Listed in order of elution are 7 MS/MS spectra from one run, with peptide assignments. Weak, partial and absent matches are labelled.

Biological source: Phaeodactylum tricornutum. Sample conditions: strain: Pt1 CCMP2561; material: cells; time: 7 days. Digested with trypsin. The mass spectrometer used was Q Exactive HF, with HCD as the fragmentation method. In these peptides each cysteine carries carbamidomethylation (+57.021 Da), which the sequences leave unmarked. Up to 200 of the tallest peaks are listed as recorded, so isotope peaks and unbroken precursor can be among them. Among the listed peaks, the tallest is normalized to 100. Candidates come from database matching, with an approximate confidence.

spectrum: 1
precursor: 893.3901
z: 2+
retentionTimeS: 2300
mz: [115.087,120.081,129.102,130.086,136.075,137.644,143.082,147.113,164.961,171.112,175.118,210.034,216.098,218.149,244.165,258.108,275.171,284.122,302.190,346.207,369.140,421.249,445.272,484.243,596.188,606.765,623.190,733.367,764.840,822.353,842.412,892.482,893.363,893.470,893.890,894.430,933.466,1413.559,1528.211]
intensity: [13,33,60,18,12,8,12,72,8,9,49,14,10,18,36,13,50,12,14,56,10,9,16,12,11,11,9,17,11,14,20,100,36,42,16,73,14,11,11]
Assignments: 147.113 = y(1) +K | 218.149 = y(2) +A | 275.171 = y(3) +G | 346.207 = y(4) +A | 445.272 = y(5) +V | 733.367 = y(8) +AGC | 764.840 = y(16)^2 | 822.353 = y(17)^2 +D | 143.082 = b(2) +AA | 258.108 = b(3) +D | 596.188 = b(6) +NSD[+21.9819] | 129.102 = y(1)-H2O | 130.086 = y(1)-NH3 | 115.087 = a(2) | 171.112 = internal-VA
Match: AADNSDDAASIAGCVAGAK plus a sodium ion in place of a proton (+21.982 Da), site not determined (90%)

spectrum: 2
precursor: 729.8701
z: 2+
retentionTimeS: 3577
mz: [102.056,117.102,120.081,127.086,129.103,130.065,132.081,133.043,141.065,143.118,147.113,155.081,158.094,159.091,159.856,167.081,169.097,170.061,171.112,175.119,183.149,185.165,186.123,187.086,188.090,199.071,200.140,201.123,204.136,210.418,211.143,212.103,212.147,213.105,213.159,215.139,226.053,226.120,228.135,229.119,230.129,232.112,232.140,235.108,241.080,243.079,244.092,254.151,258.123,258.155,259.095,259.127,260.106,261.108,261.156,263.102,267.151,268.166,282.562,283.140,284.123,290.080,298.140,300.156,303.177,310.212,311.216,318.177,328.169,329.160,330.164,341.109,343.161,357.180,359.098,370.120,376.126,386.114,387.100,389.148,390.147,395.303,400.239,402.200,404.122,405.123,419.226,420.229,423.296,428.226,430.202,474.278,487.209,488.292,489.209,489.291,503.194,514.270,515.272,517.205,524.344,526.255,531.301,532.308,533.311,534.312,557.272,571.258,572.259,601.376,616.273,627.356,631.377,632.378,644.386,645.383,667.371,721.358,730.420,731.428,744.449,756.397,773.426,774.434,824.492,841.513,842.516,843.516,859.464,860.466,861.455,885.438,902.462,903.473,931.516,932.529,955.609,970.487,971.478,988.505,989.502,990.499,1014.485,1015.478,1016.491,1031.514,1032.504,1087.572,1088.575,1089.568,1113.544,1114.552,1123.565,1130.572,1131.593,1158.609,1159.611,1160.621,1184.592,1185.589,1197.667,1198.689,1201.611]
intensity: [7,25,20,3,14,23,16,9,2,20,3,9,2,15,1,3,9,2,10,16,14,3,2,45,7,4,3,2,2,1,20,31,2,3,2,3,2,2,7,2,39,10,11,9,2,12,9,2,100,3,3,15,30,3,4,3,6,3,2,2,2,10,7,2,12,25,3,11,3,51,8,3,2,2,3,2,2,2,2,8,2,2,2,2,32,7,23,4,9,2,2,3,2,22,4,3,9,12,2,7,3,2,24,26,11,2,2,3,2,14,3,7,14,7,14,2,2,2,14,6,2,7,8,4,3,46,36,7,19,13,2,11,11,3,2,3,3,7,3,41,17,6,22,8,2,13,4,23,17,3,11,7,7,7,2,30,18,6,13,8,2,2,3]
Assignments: 175.119 = y(1) +R | 232.140 = y(2) +G | 303.177 = y(3) +A | 474.278 = y(4) +K[+43.0058] | 531.301 = y(5) +G | 644.386 = y(6) +I | 773.426 = y(7) +E | 902.462 = y(8) +E | 1031.514 = y(9) +E | 1130.572 = y(10) +V | 1201.611 = y(11) +A | 258.123 = b(2) +AW | 329.160 = b(3) +A | 428.226 = b(4) +V | 557.272 = b(5) +E | 158.094 = y(1)-NH3 | 514.270 = y(5)-NH3 | 627.356 = y(6)-NH3 | 756.397 = y(7)-NH3 | 885.438 = y(8)-NH3 | 1014.485 = y(9)-NH3 | 1113.544 = y(10)-NH3 | 1184.592 = y(11)-NH3 | 230.129 = a(2) | 721.358 = p-NH3^2 | 300.156 = internal-AVE | 102.056 = imm. E | 159.091 = imm. W | 259.127 = b(2) M+1 | 330.164 = b(3) M+1 | 515.272 = y(5)-NH3 M+1 | 645.383 = y(6) M+1 | 774.434 = y(7) M+1 | 903.473 = y(8) M+1 | 1114.552 = y(10)-NH3 M+1 | 1185.589 = y(11)-NH3 M+1
Match: AWAVEEEIGK[+43.0058]AGR (90%)
Modified residues: carbamylation on K10; Formula: C63H99N19O21; Error: -0.4 ppm

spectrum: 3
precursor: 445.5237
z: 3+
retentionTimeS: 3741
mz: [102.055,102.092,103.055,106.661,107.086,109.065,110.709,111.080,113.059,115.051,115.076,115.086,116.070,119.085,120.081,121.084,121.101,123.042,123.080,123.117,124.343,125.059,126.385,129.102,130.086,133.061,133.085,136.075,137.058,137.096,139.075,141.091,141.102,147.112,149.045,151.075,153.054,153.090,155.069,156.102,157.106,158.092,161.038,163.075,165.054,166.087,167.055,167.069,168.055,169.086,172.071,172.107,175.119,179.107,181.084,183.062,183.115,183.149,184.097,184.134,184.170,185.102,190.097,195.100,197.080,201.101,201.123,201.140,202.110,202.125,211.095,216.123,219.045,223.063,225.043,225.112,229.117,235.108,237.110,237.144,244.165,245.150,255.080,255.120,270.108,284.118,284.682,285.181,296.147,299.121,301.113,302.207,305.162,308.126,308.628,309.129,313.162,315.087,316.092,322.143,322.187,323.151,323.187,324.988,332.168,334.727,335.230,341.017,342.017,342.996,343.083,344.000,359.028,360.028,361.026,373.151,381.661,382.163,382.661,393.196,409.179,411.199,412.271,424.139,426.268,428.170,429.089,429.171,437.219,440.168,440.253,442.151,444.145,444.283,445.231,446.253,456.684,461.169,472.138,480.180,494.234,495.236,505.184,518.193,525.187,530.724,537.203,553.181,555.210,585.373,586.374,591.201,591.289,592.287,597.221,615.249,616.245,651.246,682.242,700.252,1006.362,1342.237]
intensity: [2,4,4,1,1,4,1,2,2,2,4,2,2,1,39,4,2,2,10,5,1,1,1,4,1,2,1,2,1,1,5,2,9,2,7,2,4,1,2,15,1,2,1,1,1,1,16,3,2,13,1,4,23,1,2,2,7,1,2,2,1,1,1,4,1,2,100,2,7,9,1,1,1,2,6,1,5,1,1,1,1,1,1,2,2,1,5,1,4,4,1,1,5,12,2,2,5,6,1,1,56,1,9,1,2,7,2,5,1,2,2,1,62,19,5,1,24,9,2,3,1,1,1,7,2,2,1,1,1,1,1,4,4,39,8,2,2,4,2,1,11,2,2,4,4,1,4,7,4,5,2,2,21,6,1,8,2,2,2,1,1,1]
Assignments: 175.119 = y(1) +R | 322.187 = y(2) +F | 461.169 = y(3) +D[+23.9581] | 518.193 = y(4) +G | 615.249 = y(5) +P | 308.126 = y(5)^2 | 381.661 = y(6)^2 +F | 229.117 = b(2) +DI | 158.092 = y(1)-NH3 | 305.162 = y(2)-NH3 | 299.121 = y(5)-H2O^2 | 373.151 = y(6)-NH3^2 | 201.123 = a(2) | 115.051 = internal-GG | 102.055 = imm. E | 120.081 = imm. F | 121.084 = imm. F M+1 | 202.125 = a(2) M+1 | 308.628 = y(5)^2 M+1 | 309.129 = y(5)^2 M+2 | 323.187 = y(2) M+1 | 382.163 = y(6)^2 M+1 | 382.661 = y(6)^2 M+2
Match: DITGGEFPGDFR + an aluminium ion in place of three protons (+23.958 Da) (site open) (90%)

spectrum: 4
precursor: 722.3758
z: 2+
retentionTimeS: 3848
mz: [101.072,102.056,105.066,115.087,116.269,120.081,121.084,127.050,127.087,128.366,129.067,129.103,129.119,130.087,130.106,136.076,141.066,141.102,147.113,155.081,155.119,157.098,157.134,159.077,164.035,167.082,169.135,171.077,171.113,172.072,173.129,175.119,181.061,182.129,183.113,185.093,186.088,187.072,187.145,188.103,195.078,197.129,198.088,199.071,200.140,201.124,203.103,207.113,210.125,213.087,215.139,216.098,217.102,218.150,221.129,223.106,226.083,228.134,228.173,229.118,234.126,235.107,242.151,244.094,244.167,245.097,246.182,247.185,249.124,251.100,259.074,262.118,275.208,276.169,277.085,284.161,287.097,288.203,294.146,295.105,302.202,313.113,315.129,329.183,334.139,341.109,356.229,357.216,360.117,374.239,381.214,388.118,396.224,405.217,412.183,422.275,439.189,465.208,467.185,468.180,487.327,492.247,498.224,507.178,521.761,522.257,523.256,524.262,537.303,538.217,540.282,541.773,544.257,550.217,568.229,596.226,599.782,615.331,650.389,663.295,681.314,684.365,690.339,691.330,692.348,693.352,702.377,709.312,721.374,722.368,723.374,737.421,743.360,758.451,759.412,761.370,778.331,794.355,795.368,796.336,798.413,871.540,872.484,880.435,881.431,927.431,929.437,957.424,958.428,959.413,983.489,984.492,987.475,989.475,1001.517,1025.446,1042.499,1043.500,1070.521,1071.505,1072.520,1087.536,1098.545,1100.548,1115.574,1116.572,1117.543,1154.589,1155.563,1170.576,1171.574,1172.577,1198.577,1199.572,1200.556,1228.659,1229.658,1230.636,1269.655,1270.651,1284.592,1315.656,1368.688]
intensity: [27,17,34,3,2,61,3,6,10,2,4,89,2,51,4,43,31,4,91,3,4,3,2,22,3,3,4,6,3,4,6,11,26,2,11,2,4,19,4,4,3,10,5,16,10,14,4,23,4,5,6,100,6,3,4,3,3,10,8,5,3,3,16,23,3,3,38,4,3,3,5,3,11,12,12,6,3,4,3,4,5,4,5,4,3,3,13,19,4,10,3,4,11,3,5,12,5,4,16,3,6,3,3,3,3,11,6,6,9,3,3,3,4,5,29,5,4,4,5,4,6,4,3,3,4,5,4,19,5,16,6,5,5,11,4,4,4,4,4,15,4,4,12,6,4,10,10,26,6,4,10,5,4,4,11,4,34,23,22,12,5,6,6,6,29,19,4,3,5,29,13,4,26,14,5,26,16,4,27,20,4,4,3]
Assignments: 147.113 = y(1) +K | 246.182 = y(2) +V | 374.239 = y(3) +Q | 487.327 = y(4) +L | 650.389 = y(5) +Y | 737.421 = y(6) +S | 1115.574 = y(9) +NE[+21.9819]L | 1228.659 = y(10) +I | 216.098 = b(2) +SQ | 329.183 = b(3) +I | 957.424 = b(8) | 1070.521 = b(9) +L | 1198.577 = b(10) +Q | 129.103 = y(1)-H2O | 130.087 = y(1)-NH3 | 228.173 = y(2)-H2O | 356.229 = y(3)-H2O | 357.216 = y(3)-NH3 | 1098.545 = y(9)-NH3 | 198.088 = b(2)-H2O | 199.071 = b(2)-NH3 | 188.103 = a(2) | 929.437 = a(8) | 1170.576 = a(10) | 405.217 = internal-YLQ | 492.247 = internal-INE[+21.9819]L | 101.072 = imm. Q | 136.076 = imm. Y | 130.106 = y(1)-H2O M+1 | 217.102 = b(2) M+1 | 247.185 = y(2) M+1 | 958.428 = b(8) M+1 | 1116.572 = y(9) M+1 | 1171.574 = a(10) M+1 | 1172.577 = a(10) M+2 | 1199.572 = b(10) M+1 | 1229.658 = y(10) M+1
Match: SQINELSYLQVK and a sodium ion in place of a proton (+21.982 Da), position not fixed by the fragments (90%)

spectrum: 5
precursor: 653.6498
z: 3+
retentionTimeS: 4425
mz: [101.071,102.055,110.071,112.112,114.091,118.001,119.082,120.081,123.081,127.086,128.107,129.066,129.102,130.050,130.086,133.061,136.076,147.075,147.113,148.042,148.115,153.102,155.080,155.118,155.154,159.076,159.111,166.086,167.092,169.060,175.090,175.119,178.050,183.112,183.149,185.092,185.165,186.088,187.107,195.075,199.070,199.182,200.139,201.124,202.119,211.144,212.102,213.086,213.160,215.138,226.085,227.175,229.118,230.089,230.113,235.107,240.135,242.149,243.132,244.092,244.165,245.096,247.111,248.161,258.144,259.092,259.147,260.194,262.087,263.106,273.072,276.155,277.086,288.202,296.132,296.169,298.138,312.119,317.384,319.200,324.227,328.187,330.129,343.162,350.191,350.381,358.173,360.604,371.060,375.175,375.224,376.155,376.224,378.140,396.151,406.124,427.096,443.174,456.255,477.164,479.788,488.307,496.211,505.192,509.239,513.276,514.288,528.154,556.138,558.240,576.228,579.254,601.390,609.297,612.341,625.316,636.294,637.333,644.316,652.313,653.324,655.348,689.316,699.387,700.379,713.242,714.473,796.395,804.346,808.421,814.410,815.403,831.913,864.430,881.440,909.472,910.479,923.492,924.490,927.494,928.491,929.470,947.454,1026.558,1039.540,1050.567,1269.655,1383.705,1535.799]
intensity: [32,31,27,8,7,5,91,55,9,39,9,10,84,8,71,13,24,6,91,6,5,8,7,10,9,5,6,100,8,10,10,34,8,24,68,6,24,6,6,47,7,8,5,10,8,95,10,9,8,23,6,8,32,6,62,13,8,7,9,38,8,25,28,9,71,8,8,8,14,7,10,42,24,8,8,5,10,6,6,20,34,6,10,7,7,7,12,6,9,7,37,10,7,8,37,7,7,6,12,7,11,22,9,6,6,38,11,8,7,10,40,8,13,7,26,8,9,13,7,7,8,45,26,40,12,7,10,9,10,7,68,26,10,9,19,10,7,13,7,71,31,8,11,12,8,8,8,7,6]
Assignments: 147.113 = y(1) +K | 319.200 = y(3) +TA | 456.255 = y(4) +H | 513.276 = y(5) +G | 612.341 = y(6) +V | 699.387 = y(7) +S | 350.191 = y(7)^2 | 814.410 = y(8) +D | 927.494 = y(9) +L | 1026.558 = y(10) +V | 1383.705 = y(13) +LDQ[+0.9840] | 247.111 = b(2) +VM[+15.9949] | 376.155 = b(3) +E | 505.192 = b(4) +E | 576.228 = b(5) +A | 689.316 = b(6) +L | 804.346 = b(7) +D | 129.102 = y(1)-H2O | 130.086 = y(1)-NH3 | 200.139 = y(2)-H2O | 201.124 = y(2)-NH3 | 796.395 = y(8)-H2O | 909.472 = y(9)-H2O | 183.112 = b(2)-CH4SO | 625.316 = b(6)-CH4SO | 312.119 = internal-EEA-H2O | 328.187 = internal-VLD | 330.129 = internal-EEA | 477.164 = internal-M[+15.9949]EEA | 102.055 = imm. E | 110.071 = imm. H | 148.115 = y(1) M+1 | 910.479 = y(9)-H2O M+1 | 928.491 = y(9) M+1
Match: VM[+15.9949]EEALDQ[+0.9840]VLDSVGHTAK (55%); VM[+15.9949]EEALDQVLDSVGHTAK with an M+1 precursor (35%)
Species: Phaeodactylum tricornutum

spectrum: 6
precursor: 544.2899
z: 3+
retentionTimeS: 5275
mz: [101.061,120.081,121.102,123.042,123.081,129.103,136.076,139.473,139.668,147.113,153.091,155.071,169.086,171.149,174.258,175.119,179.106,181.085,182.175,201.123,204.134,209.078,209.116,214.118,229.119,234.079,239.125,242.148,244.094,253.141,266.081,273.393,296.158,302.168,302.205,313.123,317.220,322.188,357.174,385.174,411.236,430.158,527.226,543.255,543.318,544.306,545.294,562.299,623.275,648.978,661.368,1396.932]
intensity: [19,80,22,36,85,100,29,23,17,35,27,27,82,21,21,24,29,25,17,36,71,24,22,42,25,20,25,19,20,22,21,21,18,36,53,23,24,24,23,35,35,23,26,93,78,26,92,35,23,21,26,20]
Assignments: 147.113 = y(1) +K | 204.134 = y(2) +G | 317.220 = y(3) +I | 562.299 = y(5) +NM | 661.368 = y(6) +V | 229.119 = b(2) +EV | 129.103 = y(1)-H2O | 201.123 = a(2)
Match: EVIQDADVVVNMIGK with an M+1 precursor (90%)
Modified residues: none; Formula: C70H120N18O24S; Species: Phaeodactylum tricornutum

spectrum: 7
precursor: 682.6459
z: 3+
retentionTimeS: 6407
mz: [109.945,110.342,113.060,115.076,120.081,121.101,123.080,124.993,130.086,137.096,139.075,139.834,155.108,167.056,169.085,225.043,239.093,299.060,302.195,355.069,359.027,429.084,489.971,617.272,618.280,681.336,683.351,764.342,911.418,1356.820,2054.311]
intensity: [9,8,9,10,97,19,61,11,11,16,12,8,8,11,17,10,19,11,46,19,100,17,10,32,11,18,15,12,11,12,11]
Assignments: 617.272 = y(5) | 764.342 = y(6) +F | 911.418 = y(7) +F | 130.086 = y(1)-NH3 | 120.081 = imm. F | 618.280 = y(5) M+1
Match: ADDDTNQLFIFFPEDEK with an M+2 precursor (60%); anything else (40%)